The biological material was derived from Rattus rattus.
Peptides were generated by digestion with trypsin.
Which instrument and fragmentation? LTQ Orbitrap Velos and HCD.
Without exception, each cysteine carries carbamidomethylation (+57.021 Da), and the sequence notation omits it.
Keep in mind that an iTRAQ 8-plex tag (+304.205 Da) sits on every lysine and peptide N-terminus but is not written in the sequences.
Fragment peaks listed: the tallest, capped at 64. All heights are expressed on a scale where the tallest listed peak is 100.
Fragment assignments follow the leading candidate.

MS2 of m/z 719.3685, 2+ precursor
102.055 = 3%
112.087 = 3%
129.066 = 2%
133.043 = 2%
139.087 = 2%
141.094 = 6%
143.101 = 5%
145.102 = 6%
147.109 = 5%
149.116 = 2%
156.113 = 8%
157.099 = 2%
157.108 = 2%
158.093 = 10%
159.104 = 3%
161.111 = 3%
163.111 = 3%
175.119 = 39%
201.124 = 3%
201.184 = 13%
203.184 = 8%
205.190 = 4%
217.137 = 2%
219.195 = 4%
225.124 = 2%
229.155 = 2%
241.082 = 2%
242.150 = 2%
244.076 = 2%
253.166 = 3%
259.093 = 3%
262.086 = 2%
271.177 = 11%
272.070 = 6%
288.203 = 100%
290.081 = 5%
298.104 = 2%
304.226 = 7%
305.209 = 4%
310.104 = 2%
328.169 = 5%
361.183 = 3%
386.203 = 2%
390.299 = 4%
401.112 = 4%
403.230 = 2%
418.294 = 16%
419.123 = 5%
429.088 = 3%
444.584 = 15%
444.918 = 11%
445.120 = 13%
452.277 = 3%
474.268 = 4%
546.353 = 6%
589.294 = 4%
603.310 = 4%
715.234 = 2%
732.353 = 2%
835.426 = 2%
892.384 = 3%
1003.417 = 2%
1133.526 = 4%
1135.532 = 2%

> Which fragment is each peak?
175.119 (y1 +R); 288.203 (y2 +L); 403.230 (y3 +D); 474.268 (y4 +A); 603.310 (y5 +E); 732.353 (y6 +E); 892.384 (y7 +C); 418.294 (b1 +L); 546.353 (b2 +Q); 835.426 (b4 +CE); 157.108 (y1-H2O); 158.093 (y1-NH3); 271.177 (y2-NH3); 386.203 (y3-NH3); 1003.417 (y8-NH3); 390.299 (a1); 241.082 (EE-H2O internal); 259.093 (EE internal); 262.086 (CE-CO internal); 272.070 (CE-H2O internal); 290.081 (CE internal); 401.112 (CEE-H2O internal); 419.123 (CEE internal); 102.055 (E immonium); 112.087 (R-NH3 immonium); 133.043 (C(cam) immonium); 305.209 (tag ion)

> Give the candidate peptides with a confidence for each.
{"LQCEEADLR": "99%"}

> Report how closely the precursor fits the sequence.
m/z (calc) = 719.3691; error = -0.8 ppm.

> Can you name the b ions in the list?
b1, b2 and b4.

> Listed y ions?
y1, y2, y3, y4, y5, y6 and y7.